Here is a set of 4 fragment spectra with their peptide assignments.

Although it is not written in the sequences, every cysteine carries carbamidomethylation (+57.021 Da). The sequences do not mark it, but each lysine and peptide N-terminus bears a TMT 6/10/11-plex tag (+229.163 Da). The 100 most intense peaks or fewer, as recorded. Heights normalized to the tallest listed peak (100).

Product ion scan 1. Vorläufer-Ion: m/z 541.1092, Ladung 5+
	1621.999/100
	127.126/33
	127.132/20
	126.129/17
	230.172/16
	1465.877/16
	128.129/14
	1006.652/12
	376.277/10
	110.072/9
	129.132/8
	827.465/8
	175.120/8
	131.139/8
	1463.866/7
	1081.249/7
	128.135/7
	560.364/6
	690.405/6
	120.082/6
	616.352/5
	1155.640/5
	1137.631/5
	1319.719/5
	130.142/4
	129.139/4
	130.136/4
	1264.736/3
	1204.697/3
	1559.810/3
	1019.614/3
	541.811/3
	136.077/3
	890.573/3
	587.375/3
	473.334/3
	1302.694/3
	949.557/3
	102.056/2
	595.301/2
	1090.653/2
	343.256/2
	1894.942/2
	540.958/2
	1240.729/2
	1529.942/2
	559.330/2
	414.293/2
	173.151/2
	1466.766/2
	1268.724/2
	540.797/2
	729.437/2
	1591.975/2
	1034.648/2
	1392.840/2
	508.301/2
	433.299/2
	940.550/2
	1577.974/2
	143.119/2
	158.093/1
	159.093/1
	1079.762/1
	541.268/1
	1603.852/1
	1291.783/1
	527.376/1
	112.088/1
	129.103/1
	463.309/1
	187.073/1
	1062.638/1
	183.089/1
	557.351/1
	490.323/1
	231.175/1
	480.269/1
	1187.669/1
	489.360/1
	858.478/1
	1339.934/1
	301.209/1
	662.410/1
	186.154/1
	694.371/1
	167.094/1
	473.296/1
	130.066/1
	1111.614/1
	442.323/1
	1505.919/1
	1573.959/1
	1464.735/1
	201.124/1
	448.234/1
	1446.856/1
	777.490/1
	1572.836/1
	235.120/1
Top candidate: SYPIHIGTGLLDNAELLRPHVR at M+1, 0.99
Bonds covered: 14 of 21
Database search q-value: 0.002
Taxon: Cupriavidus necator
Precursor neutral mass: 2700.510 Da (M+1 peak)
Residues whose order the peaks leave open: S1-Y2, P3-I4, G7-G9, L17-R18, P19-V21
Fragment matches: 175.120 y1, 508.301 y4, 777.490 y6, 890.573 y7, 1019.614 y8, 1090.653 y9, 1204.697 y10, 1319.719 y11, 480.269 b2, 690.405 b4, 827.465 b5, 940.550 b6, 1155.640 b9, 1268.724 b10, 158.093 y1-17, 1187.669 y10-17, 1302.694 y11-17, 1137.631 b9-18, 662.410 a4, 1240.729 a10, 102.056 Imm-E, 110.072 Imm-H, 112.088 Imm-R-17, 136.077 Imm-Y, 230.172 tag ion, 126.129 reporter, 127.126 reporter, 127.132 reporter, 128.129 reporter, 128.135 reporter, 129.132 reporter, 129.139 reporter, 130.136 reporter, 130.142 reporter, 131.139 reporter, 231.175 tag ion 13C

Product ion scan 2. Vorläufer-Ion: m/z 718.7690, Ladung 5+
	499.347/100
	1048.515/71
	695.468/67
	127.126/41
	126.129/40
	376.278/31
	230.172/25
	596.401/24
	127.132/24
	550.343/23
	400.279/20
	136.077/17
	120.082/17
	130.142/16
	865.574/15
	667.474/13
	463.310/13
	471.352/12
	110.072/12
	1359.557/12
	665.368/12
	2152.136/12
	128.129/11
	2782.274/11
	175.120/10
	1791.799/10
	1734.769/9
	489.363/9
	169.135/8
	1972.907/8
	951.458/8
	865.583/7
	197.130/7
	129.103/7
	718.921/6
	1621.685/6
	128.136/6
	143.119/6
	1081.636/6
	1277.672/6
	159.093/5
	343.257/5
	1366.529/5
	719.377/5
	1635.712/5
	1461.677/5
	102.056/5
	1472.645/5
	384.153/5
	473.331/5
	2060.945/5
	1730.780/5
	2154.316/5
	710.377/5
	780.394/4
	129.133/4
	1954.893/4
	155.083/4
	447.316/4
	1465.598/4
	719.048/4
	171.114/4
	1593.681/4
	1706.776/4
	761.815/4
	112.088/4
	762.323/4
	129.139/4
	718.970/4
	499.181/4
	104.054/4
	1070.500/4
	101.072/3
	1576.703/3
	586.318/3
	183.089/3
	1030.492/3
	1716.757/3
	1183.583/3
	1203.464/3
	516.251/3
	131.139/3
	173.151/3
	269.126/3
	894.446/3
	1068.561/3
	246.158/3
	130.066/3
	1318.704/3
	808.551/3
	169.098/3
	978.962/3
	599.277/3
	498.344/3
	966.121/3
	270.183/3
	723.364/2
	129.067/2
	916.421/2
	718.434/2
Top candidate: LGVPVIGVVDTNHSPEGIDYVIPGNDDSSK and a potassium ion in place of a proton (+37.956 Da), position not fixed by the fragments, 0.90
Taxon: Cupriavidus necator
Precursor neutral mass: 3588.809 Da
Fragment matches: 376.278 y1, 463.310 y2, 550.343 y3, 665.368 y4, 780.394 y5, 894.446 y6, 951.458 y7, 1048.515 y8, 1576.703 y12, 1972.907 y16, 1030.492 y17^2, 2782.274 y24, 343.257 b1, 400.279 b2, 499.347 b3, 596.401 b4, 695.468 b5, 808.551 b6, 865.574 b7, 516.251 y8-17^2, 1954.893 y16-18, 471.352 a3, 667.474 a5, 143.119 internal IG-28, 155.083 internal PG, 169.135 internal VP-28, 171.114 internal IG, 197.130 internal VP, 269.126 internal PGN, 270.183 internal VIG, 384.153 internal PGND, 499.181 internal PGNDD, 102.056 Imm-E, 110.072 Imm-H, 136.077 Imm-Y, 230.172 tag ion, 126.129 reporter, 127.126 reporter, 127.132 reporter, 128.129 reporter, 128.136 reporter, 129.133 reporter, 129.139 reporter, 130.142 reporter, 131.139 reporter

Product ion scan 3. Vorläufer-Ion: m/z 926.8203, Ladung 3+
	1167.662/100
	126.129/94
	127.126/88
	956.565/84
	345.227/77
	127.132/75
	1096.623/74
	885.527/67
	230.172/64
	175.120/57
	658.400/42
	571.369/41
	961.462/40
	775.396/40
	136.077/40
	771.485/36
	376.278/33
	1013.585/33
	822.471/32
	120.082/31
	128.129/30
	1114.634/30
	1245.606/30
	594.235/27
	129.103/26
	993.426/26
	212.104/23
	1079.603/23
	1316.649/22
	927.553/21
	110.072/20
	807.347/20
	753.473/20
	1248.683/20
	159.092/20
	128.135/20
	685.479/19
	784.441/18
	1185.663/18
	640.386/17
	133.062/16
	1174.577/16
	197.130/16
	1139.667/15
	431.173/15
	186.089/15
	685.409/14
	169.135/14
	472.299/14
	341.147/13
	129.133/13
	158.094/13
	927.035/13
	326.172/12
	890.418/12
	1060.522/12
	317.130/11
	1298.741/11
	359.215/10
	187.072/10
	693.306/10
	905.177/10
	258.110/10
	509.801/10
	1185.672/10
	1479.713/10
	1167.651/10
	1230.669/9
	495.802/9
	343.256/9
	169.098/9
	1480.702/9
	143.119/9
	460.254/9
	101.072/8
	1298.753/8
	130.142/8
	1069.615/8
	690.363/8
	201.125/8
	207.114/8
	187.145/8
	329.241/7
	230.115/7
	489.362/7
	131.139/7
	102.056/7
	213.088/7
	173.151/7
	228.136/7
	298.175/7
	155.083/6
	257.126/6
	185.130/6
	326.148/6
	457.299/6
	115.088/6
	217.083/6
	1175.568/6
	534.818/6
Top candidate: EIVSLNAGTALYAANVADSVEDGIR at M+1, 0.99
Bonds covered: 21 of 24
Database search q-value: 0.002
Taxon: Cupriavidus necator
Precursor neutral mass: 2777.439 Da (M+1 peak)
Residues whose order the peaks leave open: S19-E21, G23-I24
Fragment matches: 175.120 y1, 345.227 y3, 460.254 y4, 775.396 y7, 890.418 y8, 961.462 y9, 1060.522 y10, 1174.577 y11, 1245.606 y12, 1316.649 y13, 1479.713 y14, 359.215 b1, 472.299 b2, 571.369 b3, 658.400 b4, 771.485 b5, 885.527 b6, 956.565 b7, 1013.585 b8, 1114.634 b9, 1185.672 b10, 1298.753 b11, 158.094 y1-17, 640.386 b4-18, 753.473 b5-18, 1096.623 b9-18, 1167.662 b10-18, 185.130 internal AL, 186.089 internal NA, 187.072 internal AD, 201.125 internal SL, 212.104 internal AGT-18, 228.136 internal LN, 230.115 internal AGT, 257.126 internal AAN, 102.056 Imm-E, 136.077 Imm-Y, 230.172 tag ion, 126.129 reporter, 127.126 reporter, 127.132 reporter, 128.129 reporter, 128.135 reporter, 129.133 reporter, 130.142 reporter, 131.139 reporter

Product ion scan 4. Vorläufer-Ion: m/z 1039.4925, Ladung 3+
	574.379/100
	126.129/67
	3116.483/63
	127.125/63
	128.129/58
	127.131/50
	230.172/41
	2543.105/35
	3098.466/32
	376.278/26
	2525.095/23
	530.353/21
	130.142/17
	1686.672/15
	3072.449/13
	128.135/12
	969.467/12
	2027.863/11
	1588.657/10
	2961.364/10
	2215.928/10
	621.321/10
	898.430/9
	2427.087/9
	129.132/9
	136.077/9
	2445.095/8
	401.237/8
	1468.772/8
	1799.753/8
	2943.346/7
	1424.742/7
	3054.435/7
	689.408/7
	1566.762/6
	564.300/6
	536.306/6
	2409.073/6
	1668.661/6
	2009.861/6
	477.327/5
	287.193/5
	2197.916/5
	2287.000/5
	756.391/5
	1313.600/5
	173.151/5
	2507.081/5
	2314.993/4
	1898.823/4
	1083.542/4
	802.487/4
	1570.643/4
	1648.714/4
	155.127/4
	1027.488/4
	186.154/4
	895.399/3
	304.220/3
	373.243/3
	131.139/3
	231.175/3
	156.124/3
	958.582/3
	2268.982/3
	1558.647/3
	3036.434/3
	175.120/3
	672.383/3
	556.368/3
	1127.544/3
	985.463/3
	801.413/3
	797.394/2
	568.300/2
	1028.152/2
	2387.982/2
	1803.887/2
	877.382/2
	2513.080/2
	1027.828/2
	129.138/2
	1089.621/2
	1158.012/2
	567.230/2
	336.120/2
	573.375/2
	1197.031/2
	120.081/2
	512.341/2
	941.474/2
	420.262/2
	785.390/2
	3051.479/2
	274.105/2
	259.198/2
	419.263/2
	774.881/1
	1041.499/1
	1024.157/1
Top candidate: GNYGYNAASGEYGDLVEMGVLDPTK with a calcium ion in place of two protons (+37.947 Da) (unlocalised), 0.90
Taxon: Cupriavidus necator
Precursor neutral mass: 3115.456 Da
Fragment matches: 376.278 y1, 477.327 y2, 574.379 y3, 689.408 y4, 802.487 y5, 958.582 y7, 1089.621 y8, 1803.887 y14, 287.193 b1, 401.237 b2, 564.300 b3, 621.321 b4, 898.430 b6, 969.467 b7, 1127.544 b9, 1313.600 b11, 1686.672 b14, 1799.753 b15, 1898.823 b16, 2027.863 b17, 2215.928 b19, 2314.993 b20, 2543.105 b22, 556.368 y3-18, 672.383 y4-17, 1566.762 y12-17, 1668.661 b14-18, 2009.861 b17-18, 2197.916 b19-18, 2525.095 b22-18, 259.198 a1, 373.243 a2, 536.306 a3, 941.474 a7, 2287.000 a20, 3116.483 parent, 274.105 internal SGE, 136.077 Imm-Y, 230.172 tag ion, 126.129 reporter, 127.125 reporter, 127.131 reporter, 128.129 reporter, 128.135 reporter, 129.132 reporter, 129.138 reporter, 130.142 reporter, 131.139 reporter, 231.175 tag ion 13C

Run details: Organism(s): Cupriavidus necator H16. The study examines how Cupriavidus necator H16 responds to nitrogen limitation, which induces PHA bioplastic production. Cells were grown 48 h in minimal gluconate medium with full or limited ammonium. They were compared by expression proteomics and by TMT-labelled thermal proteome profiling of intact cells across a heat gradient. Digestion was done with trypsin. Instrument of acquisition: Q Exactive. The peak lists were processed by MaxQuant, which moves fragments of known charge to their 1+ m/z.